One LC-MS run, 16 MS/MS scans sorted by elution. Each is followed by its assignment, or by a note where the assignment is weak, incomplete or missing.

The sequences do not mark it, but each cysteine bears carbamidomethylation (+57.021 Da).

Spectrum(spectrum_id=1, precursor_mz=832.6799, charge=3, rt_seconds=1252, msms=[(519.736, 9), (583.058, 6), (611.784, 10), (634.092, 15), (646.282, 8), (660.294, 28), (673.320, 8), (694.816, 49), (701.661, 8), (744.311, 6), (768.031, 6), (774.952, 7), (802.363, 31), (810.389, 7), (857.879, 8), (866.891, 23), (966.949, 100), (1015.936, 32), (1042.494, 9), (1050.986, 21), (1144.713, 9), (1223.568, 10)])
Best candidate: AQS(+79.97)VSLEGSAPS(+79.97)PSPMHSHHHR
Est. probability: 75%
Also possible: AQS(+79.97)VSLEGSAPSPS(+79.97)PMHSHHHR - 15%
Annotated peaks (first sequence):
  519.74 y8 2+
  611.78 y10 2+
  673.32 y5
  694.82 y12-H3PO4 2+
  802.36 y15-H3PO4 2+
  810.39 y6
  866.89 y16-H3PO4 2+
  966.95 y18-H3PO4 2+
  1015.94 y18 2+

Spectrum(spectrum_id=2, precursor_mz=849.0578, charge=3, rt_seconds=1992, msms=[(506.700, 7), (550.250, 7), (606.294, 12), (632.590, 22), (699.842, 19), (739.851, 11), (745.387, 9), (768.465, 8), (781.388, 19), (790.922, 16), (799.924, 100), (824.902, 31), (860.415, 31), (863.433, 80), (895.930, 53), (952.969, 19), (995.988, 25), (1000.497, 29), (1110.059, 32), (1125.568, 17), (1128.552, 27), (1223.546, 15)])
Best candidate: TQS(+79.97)SASLAASYAAQQHPQAAASYR
Est. probability: 40%
Also possible: TQSS(+79.97)ASLAASYAAQQHPQAAASYR - 25%; T(+79.97)QSSASLAASYAAQQHPQAAASYR - 25%
Annotated peaks (first sequence):
  699.84 y13 2+
  781.39 y14 2+
  824.90 y15 2+
  860.42 y16 2+
  863.43 y8
  895.93 y17 2+
  995.99 y19 2+
  1000.50 y9
  1128.55 y10

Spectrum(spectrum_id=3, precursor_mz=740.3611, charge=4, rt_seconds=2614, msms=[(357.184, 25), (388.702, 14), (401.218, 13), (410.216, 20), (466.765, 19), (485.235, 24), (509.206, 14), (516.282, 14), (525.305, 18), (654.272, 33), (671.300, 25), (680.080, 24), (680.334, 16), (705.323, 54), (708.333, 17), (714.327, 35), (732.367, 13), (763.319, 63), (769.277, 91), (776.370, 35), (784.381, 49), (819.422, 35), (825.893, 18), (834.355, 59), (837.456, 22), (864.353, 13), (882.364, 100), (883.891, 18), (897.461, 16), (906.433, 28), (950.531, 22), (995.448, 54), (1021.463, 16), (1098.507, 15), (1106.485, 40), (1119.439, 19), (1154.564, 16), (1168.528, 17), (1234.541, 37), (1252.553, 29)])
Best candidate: ELPPAAAIGATSLVAAPHSSSSS(+79.97)PSKDSSR
Est. probability: 15%
Also possible: ELPPAAAIGATSLVAAPHSS(+79.97)SSSPSKDSSR - 10%; ELPPAAAIGATSLVAAPHS(+79.97)SSSSPSKDSSR - 10%; ELPPAAAIGATSLVAAPHSSS(+79.97)SSPSKDSSR - 10%
Annotated peaks (first sequence):
  388.70 y7 2+
  509.21 y14 3+
  714.33 y14-H3PO4 2+
  763.32 y14 2+
  834.36 y16 2+
  883.89 y17 2+
  1098.51 y22 2+

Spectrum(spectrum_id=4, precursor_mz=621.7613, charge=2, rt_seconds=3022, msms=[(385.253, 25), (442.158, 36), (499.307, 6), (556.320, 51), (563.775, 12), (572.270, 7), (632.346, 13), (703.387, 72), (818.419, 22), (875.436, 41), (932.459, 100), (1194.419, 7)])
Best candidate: (+42.01)-S(+79.97)TGGDFGNPLR
Est. probability: 80%
Also possible: (+42.01)-ST(+79.97)GGDFGNPLR - 20%
Annotated peaks (first sequence):
  385.25 y3
  442.16 b5-H3PO4
  499.31 y4
  556.32 y5
  703.39 y6
  818.42 y7
  875.44 y8
  932.46 y9

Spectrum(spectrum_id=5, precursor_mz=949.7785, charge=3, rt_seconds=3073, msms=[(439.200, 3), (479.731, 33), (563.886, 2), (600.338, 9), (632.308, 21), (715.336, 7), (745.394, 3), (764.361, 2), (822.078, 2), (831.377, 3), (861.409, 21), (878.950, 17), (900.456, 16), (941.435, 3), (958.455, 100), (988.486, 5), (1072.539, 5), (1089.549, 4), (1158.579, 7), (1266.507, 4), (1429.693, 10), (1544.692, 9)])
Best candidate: LSYPPHSVS(+79.97)PTDINTSLPPMSSFHR
Est. probability: 50%
Also possible: LS(+79.97)YPPHSVSPTDINTSLPPMSSFHR - 15%; LSYPPHS(+79.97)VSPTDINTSLPPMSSFHR - 15%
Annotated peaks (first sequence):
  479.73 y8 2+
  632.31 b12-H3PO4 2+
  764.36 y6
  861.41 y7
  900.46 y16 2+
  941.44 y8-NH3
  958.46 y8
  1158.58 y10

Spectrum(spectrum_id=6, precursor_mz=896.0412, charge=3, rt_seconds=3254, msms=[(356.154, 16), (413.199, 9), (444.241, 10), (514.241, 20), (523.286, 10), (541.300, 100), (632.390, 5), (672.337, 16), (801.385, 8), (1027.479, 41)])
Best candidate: TLS(+79.97)VAAAFNEDEDSEPEEMPPEAK
Est. probability: 25%
Also possible: TLSVAAAFNEDEDS(+79.97)EPEEMPPEAK - 20%; T(+79.97)LSVAAAFNEDEDSEPEEMPPEAK - 15%
Annotated peaks (first sequence):
  444.24 y4
  514.24 y9 2+
  523.29 y5-H2O
  541.30 y5
  672.34 y6
  801.39 y7
  1027.48 y9

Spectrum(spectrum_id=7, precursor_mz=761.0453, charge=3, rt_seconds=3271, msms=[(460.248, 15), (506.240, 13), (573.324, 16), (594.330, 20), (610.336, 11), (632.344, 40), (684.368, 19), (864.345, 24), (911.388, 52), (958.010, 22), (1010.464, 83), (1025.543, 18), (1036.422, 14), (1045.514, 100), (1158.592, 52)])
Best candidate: KVSVS(+79.97)ESNVLLDEEVLTDPK
Est. probability: 40%
Also possible: KVS(+79.97)VSESNVLLDEEVLTDPK - 30%; KVSVSES(+79.97)NVLLDEEVLTDPK - 20%
Annotated peaks (first sequence):
  460.25 y4
  573.32 y5
  911.39 b8
  1010.46 b9
  1025.54 b10-H3PO4
  1045.51 y9
  1158.59 y10

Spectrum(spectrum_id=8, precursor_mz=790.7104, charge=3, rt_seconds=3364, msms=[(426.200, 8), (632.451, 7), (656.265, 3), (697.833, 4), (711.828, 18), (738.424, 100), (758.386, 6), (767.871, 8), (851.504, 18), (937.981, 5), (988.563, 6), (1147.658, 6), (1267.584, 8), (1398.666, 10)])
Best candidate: S(+79.97)PTMEQAVQTASAHLPAPAAVGR
Est. probability: 35%
Also possible: SPTMEQAVQTAS(+79.97)AHLPAPAAVGR - 10%; SPTMEQAVQT(+79.97)ASAHLPAPAAVGR - 5%
Annotated peaks (first sequence):
  656.27 b6-H3PO4
  738.42 y8
  767.87 b15-H3PO4 2+
  851.50 y9
  988.56 y10

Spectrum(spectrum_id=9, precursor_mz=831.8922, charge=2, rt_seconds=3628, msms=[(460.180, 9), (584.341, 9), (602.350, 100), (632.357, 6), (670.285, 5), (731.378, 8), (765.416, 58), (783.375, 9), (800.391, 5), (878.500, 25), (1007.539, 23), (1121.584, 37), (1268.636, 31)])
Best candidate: NLS(+79.97)FNELYPSGTLK
Est. probability: 90%
Annotated peaks:
  584.34 y6-H2O
  602.35 y6
  765.42 y7
  800.39 b7-H3PO4
  878.50 y8
  1007.54 y9
  1121.58 y10
  1268.64 y11

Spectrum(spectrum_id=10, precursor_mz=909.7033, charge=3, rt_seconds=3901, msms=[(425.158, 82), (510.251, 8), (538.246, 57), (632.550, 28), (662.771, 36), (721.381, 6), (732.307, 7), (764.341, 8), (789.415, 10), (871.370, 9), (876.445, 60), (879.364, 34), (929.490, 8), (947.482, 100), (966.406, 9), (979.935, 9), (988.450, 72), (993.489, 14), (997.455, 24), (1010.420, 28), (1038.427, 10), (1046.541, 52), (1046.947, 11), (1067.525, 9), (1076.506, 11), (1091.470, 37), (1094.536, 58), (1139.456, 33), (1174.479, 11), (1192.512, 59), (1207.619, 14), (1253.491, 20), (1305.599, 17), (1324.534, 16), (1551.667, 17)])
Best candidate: (+42.01)-MNHLPEDMENALTGSQS(+79.97)S(+79.97)HASLR
Est. probability: 25%
Also possible: (+42.01)-MNHLPEDMENALTGSQS(+79.97)SHAS(+79.97)LR - 15%; (+42.01)-MNHLPEDMENALTGS(+79.97)QSS(+79.97)HASLR - 15%; (+42.01)-MNHLPEDMENALTGSQSS(+79.97)HAS(+79.97)LR - 15%
Annotated peaks (first sequence):
  425.16 b3
  510.25 a4
  538.25 b4
  662.77 b11 2+
  764.34 b6
  879.36 b7
  1010.42 b8
  1091.47 y10-H3PO4
  1139.46 b9
  1192.51 y11-H3PO4
  1253.49 b10
  1305.60 y12-H3PO4
  1324.53 b11

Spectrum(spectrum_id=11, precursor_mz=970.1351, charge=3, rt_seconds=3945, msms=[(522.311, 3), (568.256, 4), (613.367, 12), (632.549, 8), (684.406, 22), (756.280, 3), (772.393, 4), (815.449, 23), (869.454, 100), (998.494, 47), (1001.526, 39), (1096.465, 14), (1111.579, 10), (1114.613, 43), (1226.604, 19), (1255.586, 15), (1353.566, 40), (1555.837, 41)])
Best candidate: SRWSGS(+79.97)QQVEQPTGSVLWMAPEVIR
Est. probability: 30%
Also possible: SRWS(+79.97)GSQQVEQPTGSVLWMAPEVIR - 30%; S(+79.97)RWSGSQQVEQPTGSVLWMAPEVIR - 30%
Annotated peaks (first sequence):
  613.37 y5
  684.41 y6
  815.45 y7
  998.49 b9-H3PO4
  1001.53 y8
  1096.47 b9
  1114.61 y9
  1255.59 b11-H3PO4
  1353.57 b11
  1555.84 y14

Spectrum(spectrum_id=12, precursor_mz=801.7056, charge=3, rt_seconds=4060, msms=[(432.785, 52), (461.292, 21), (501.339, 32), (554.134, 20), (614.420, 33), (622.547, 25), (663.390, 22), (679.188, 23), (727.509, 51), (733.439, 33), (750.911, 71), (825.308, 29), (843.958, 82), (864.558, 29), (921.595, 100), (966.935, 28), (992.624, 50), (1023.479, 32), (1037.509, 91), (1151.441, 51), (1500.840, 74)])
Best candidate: YPS(+79.97)CESVTDEYAGHLIQILK
Est. probability: 70%
Also possible: Y(+79.97)PSCESVTDEYAGHLIQILK - 25%
Annotated peaks (first sequence):
  432.79 y7 2+
  461.29 y8 2+
  501.34 y4
  554.13 internal PS(+79.97)CE
  614.42 y5
  727.51 y6
  750.91 y13 2+
  843.96 y15 2+
  864.56 y7
  921.60 y8
  966.94 b17-H3PO4 2+
  992.62 y9
  1023.48 b18-H3PO4 2+

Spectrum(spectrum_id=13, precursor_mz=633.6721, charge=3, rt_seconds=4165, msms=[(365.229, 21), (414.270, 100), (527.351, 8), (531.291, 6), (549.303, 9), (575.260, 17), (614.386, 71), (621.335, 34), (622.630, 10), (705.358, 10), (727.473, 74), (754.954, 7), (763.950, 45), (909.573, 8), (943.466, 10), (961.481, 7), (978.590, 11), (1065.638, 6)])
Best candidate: QQPPLGPSSS(+79.97)LLSLPGLK
Est. probability: 45%
Also possible: QQPPLGPSS(+79.97)SLLSLPGLK - 25%; QQPPLGPS(+79.97)SSLLSLPGLK - 20%
Annotated peaks (first sequence):
  414.27 y4
  527.35 y5
  549.30 internal PPLGPS
  614.39 y6
  621.34 b6
  727.47 y7
  909.57 y9-H3PO4
  961.48 b10-H3PO4

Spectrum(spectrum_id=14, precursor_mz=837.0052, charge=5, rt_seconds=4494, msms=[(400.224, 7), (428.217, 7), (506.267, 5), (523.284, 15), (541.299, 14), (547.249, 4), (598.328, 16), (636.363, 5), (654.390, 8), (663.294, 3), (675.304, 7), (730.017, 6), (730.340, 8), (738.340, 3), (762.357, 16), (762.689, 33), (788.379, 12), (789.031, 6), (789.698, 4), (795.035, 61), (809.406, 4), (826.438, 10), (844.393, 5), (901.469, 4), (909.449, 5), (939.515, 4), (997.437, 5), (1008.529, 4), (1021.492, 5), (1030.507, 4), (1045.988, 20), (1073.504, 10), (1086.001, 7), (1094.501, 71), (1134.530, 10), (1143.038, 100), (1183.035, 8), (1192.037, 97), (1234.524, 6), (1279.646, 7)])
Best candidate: EALNIIGDISTSTVSTPVPPPVDDTWLQSASSHS(+79.97)PTPQR
Est. probability: 30%
Also possible: EALNIIGDISTSTVSTPVPPPVDDTWLQSAS(+79.97)SHSPTPQR - 30%; EALNIIGDISTSTVSTPVPPPVDDTWLQS(+79.97)ASSHSPTPQR - 20%; EALNIIGDISTSTVSTPVPPPVDDTWLQSASS(+79.97)HSPTPQR - 5%
Annotated peaks (first sequence):
  400.22 y3
  428.22 b4
  506.27 internal PPPVD
  523.28 b5-H2O
  541.30 b5
  598.33 y5
  636.36 b6-H2O
  654.39 b6
  730.34 y19 3+
  738.34 y13 2+
  762.69 y20 3+
  795.04 y21 3+
  809.41 b8-NH3
  826.44 b8
  939.52 b9
  1008.53 b10-H2O
  1045.99 y19-H3PO4 2+
  1086.00 y19-H2O 2+
  1134.53 y20-H2O 2+
  1143.04 y21-H3PO4 2+
  1183.04 y21-H2O 2+
  1192.04 y21 2+
  1234.52 y11

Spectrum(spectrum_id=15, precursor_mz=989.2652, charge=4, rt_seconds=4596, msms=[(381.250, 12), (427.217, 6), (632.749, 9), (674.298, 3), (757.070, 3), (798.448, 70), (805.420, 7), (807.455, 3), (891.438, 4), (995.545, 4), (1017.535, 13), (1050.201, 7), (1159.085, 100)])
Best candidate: VPLAPITDPQQLQLS(+79.97)PLKGLSLVDKENT(+79.97)PPALSGTR
Est. probability: 40%
Also possible: VPLAPITDPQQLQLSPLKGLS(+79.97)LVDKENT(+79.97)PPALSGTR - 5%; VPLAPITDPQQLQLS(+79.97)PLKGLS(+79.97)LVDKENTPPALSGTR - 5%
Annotated peaks (first sequence):
  381.25 b4
  427.22 internal PITD
  798.45 y8
  807.46 b8
  995.55 y10-H3PO4
  1017.54 y27 3+

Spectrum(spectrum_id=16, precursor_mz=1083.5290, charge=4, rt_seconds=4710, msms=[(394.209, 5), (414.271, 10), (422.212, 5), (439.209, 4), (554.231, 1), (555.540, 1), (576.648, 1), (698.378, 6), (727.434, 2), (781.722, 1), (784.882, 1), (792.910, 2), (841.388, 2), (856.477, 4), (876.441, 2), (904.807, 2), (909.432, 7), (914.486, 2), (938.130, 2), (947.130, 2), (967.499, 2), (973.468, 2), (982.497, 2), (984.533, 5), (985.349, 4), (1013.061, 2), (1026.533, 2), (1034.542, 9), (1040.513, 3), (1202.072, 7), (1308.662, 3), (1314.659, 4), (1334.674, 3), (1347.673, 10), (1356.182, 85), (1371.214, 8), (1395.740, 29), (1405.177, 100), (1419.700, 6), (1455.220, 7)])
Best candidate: S(+79.97)HSVGGPLQNIDFTQRPFHGIS(+79.97)TVSLPNSLQEVVDPLGK
Est. probability: 15%
Also possible: S(+79.97)HSVGGPLQNIDFTQRPFHGIST(+79.97)VSLPNSLQEVVDPLGK - 10%; S(+79.97)HSVGGPLQNIDFTQRPFHGISTVS(+79.97)LPNSLQEVVDPLGK - 5%; SHS(+79.97)VGGPLQNIDFTQRPFHGIS(+79.97)TVSLPNSLQEVVDPLGK - 5%
Annotated peaks (first sequence):
  414.27 y4
  439.21 internal PFHG
  698.38 y13 2+
  727.43 y7
  856.48 y8
  967.50 y9-NH3
  973.47 y18-NH3 2+
  982.50 b18-H3PO4 2+
  984.53 y9
  1395.74 y13
  1419.70 b26-H3PO4 2+

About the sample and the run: The origin of the sample is Homo sapiens. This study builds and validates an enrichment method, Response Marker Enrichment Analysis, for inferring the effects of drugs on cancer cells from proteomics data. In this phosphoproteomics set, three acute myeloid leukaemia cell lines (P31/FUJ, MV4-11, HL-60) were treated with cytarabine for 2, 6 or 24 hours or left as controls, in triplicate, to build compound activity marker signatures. Conditions of this sample: strain: MV4-11; material: acute myeloid leukaemia cell line cells; health: acute myeloid leukaemia; treatment: cytarabine; dose: 2 µM; time: 2 h; extract: phosphopeptide enrichment (TiO2). The digest was prepared with trypsin. Analysis was carried out on Q Exactive.